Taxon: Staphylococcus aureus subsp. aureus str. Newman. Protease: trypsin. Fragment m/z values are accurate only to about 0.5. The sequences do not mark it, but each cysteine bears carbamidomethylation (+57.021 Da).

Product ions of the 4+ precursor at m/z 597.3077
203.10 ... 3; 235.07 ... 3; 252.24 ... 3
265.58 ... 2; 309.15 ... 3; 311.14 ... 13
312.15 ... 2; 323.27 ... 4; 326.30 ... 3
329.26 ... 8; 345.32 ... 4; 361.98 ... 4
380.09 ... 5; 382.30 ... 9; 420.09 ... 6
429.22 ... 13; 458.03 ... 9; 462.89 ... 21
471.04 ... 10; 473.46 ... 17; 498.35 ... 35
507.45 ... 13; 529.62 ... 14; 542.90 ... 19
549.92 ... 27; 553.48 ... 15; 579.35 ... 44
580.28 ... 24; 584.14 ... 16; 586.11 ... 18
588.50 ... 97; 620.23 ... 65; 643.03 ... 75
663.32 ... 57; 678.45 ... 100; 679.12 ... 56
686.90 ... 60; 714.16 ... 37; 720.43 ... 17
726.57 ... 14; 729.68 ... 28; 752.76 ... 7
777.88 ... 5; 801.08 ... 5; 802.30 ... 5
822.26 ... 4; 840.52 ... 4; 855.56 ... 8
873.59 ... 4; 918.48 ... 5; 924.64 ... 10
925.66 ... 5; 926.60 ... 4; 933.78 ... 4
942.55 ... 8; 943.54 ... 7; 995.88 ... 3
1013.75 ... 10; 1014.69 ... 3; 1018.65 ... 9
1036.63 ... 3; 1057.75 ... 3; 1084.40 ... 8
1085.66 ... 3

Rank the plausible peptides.
EAQAETDKSAAVSNEEPKAVALK
Reliability: very high

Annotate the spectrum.
311.14 b3-H2O, 329.26 b3, 382.30 b4-H2O, 429.22 y12³⁺, 542.90 b11-H2O²⁺, 549.92 y10²⁺, 620.23 y18³⁺, 643.03 y12²⁺, 663.32 y19³⁺, 678.45 y13²⁺, 686.90 y20³⁺, 714.16 y14²⁺, 726.57 y7, 729.68 y21³⁺, 855.56 y8, 873.59 b8

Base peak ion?
At m/z 678.45: y13²⁺, corresponding to the last 13 residues (AVSNEEPKAVALK), charge 2+.

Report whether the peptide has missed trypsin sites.
n = 2; after K8 and K18.

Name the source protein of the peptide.
Uncharacterized protein (NWMN_1631, A0A0H3KH29), residues 185 to 207.